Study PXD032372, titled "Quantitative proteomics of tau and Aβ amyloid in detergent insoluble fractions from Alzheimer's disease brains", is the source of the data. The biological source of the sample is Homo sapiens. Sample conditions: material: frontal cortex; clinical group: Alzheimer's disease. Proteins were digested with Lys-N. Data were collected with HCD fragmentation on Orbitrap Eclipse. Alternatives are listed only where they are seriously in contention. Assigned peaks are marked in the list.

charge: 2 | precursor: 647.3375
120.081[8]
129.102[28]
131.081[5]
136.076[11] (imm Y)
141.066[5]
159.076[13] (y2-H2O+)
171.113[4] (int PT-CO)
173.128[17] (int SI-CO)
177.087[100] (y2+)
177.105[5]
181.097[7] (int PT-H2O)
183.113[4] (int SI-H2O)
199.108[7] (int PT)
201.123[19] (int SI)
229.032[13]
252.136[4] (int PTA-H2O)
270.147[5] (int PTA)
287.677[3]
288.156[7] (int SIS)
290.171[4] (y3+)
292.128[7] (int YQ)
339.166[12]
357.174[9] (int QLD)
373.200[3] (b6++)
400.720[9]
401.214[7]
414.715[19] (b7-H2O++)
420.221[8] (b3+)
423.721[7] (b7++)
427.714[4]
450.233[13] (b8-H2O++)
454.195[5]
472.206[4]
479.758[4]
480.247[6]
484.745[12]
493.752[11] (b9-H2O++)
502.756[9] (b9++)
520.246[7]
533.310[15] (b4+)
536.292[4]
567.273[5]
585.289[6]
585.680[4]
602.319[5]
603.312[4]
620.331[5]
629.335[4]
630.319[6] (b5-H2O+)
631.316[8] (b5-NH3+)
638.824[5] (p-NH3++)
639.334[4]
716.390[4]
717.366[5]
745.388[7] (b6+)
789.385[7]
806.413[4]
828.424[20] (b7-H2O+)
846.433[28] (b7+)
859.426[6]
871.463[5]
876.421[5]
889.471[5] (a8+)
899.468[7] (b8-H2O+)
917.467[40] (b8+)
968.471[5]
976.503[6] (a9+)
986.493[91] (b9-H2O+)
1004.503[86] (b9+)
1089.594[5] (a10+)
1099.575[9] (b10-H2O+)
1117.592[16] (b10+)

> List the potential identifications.
1) KYQLDPTASISA | secure

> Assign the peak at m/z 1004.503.
What appears at m/z 1004.503 is b9+, namely the first 9 residues (KYQLDPTAS), charge 1+.

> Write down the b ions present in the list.
b3, b4, b6, b7, b8, b9 and b10.

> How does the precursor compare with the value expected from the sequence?
The computed m/z is 647.3379; the error is therefore -0.6 ppm.